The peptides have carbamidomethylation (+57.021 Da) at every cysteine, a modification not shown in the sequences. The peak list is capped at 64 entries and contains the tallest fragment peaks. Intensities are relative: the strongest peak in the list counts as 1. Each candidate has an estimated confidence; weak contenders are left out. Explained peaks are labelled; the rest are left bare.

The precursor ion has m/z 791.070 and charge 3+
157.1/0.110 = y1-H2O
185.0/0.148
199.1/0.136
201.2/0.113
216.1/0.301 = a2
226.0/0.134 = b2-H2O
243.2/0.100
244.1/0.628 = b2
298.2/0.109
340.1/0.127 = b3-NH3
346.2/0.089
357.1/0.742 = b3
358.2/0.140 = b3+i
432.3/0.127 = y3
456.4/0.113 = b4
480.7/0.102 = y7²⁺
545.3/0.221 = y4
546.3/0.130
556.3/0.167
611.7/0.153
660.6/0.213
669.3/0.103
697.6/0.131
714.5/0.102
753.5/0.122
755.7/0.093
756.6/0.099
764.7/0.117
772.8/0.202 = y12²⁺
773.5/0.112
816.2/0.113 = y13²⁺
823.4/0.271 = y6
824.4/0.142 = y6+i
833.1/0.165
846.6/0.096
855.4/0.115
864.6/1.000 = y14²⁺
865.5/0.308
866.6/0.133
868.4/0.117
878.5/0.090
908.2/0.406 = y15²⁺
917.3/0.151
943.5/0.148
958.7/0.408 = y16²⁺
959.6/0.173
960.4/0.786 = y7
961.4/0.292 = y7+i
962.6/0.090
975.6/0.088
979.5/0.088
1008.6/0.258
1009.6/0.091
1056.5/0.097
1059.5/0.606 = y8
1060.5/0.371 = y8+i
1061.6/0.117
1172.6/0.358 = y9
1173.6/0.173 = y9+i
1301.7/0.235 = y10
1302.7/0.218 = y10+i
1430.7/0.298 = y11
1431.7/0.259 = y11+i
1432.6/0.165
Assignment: NELVTSPSLEEIVHYDLWAR
Match confidence: secure, 99%
Elemental formula: C107H163N27O34; Calculated monoisotopic mass: 2370.1856 Da; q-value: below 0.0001; Residues whose order the peaks leave open: N1-E2, Y15-D16, W18-R20

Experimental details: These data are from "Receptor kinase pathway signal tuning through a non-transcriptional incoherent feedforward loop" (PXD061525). Organism: Arabidopsis thaliana. The study asks how CLE45 peptide signalling through the receptor kinase BAM3 regulates its downstream effector MAKR5 in Arabidopsis vascular development. MAKR5-GFP was immunoprecipitated from wild-type or bam3-2 backgrounds after mock or CLE45 treatment in three experiments (roots, seedlings, VISUAL-assay cotyledons). Interactors and MAKR5 phosphorylation were analysed by LC-MS/MS. The proteins were cleaved with trypsin. Instrument used: Orbitrap Fusion. Expect fragment mass errors of up to 0.5 m/z.